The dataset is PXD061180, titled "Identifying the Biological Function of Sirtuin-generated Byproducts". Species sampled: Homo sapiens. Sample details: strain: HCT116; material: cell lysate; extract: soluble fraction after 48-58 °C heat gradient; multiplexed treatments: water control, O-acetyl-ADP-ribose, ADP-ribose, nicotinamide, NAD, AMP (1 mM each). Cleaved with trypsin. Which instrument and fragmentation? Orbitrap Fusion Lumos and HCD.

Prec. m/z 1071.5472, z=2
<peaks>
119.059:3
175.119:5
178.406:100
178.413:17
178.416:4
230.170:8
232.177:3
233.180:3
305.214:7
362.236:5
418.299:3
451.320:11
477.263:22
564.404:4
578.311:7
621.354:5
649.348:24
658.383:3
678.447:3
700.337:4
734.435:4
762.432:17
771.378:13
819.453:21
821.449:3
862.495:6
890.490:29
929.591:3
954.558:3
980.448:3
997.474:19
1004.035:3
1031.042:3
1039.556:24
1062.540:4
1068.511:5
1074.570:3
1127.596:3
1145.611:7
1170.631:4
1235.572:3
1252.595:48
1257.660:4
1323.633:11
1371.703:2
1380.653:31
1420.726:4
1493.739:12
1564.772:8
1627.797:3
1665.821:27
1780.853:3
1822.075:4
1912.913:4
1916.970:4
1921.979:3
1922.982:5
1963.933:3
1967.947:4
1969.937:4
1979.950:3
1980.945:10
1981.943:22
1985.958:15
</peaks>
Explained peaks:
- y1, 175.119
- cleaved tag, 305.214
- b1, 362.236
- b2, 477.263
- b3, 578.311
- a4, 621.354
- b4, 649.348
- y6, 700.337
- a5, 734.435
- b5, 762.432
- y7, 771.378
- b6, 819.453
- a7, 862.495
- b7, 890.490
- y9-NH3, 980.448
- y9, 997.474
- parent-H2O²⁺, 1062.540
- y10, 1068.511
- b9, 1074.570
- b10-H2O, 1127.596
- b10, 1145.611
- y12-NH3, 1235.572
- y12, 1252.595
- y13, 1323.633
- b12, 1371.703
- y14, 1380.653
- y15, 1493.739
- y16, 1564.772
- y17, 1665.821
- y18, 1780.853
Assignment: [TMTpro]-GDTALGAPSAPEAFYAGSR
How sure: confident, 99%
Runners-up: -
Modifications: a TMTpro tag on the N-terminus
Elemental formula: C88[13C]7H145N23[15N]2O31
Theoretical neutral mass: 2141.0714 Da
Precursor mass error: +3.9 ppm
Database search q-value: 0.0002
Organism: Homo sapiens
Order not shown by the fragments: P8-S9, P11-E12, F14-S18